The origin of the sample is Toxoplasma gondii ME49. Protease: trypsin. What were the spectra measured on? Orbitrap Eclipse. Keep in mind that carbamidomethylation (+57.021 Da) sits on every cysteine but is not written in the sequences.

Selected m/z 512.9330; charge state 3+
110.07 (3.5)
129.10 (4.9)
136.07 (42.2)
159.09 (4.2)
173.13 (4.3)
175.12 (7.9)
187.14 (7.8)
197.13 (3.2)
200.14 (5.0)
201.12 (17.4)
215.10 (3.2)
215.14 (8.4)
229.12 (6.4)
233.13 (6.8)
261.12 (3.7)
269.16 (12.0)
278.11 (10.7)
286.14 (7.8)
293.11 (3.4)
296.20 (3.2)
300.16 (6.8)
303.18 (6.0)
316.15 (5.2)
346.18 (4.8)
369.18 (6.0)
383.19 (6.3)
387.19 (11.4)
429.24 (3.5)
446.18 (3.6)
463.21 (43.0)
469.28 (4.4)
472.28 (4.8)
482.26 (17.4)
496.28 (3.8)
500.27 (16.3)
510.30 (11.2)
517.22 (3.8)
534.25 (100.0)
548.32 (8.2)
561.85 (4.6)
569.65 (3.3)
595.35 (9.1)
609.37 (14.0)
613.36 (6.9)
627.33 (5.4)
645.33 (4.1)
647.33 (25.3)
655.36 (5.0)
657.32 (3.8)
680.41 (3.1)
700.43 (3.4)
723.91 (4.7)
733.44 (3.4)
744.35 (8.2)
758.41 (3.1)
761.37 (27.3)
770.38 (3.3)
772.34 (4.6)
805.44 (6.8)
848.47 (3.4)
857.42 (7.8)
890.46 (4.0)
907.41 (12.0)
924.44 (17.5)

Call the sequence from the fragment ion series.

The neutral mass is 1535.777 Da for the 3+ precursor at m/z 512.9330.

y series, read from the C-terminus, starting from water plus a proton (19.018):
y1 175.12: +156.10 = R
y2 303.18: +128.06 = Q
y3 463.21: +160.03 = C(+57.02)
y4 534.25: +71.04 = A
y5 647.33: +113.08 = L/I
y6 761.37: +114.04 = N
y7 924.44: +163.07 = Y
Spacing between the final y ion and MH+: 612.34 = an unresolved gap

b ions, from the N-terminus, starting at a proton (1.007):
b2 215.14: +214.13 = possibly L/I + T (order not shown)
b4 429.24: +214.10 = possibly D + V (order not shown)
b5 500.27: +71.03 = A
b6 613.36: +113.09 = L/I
b8 890.46: +277.10 = possibly N + Y (order not shown)

These singly charged ions give only part of the sequence: [214.13 Da][214.10 Da]ALYNLACQR. I and L are not distinguished.

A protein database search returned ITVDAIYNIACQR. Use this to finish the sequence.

214.13: IT, 214.132 by calculation
214.10: VD, 214.095 by calculation
Its calculated mass is 1535.777 Da, and the precursor gives 1535.777.

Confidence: very high, 99%
Peak assignments: y(4) (534.25), y(3) (463.21), imm. Y (136.07), y(6) (761.37), y(5) (647.33), y(7) (924.44), b(5)-H2O (482.26), internal TV (201.12), b(5) (500.27), y(7)-NH3 (907.41), internal TVDA (387.19), internal YN (278.11), b(6)-H2O (595.35), b(2) (215.14), y(6)-NH3 (744.35), y(1) (175.12), a(2) (187.14), b(6) (613.36), internal DAI (300.16), y(2) (303.18), internal TVD (316.15), a(5) (472.28), internal TV-CO (173.13), b(8) (890.46), y(4)-NH3 (517.22), y(3)-NH3 (446.18), b(4) (429.24), b(3)-H2O (296.20), internal VD (215.10), b(2)-H2O (197.13), b(7)-H2O (758.41)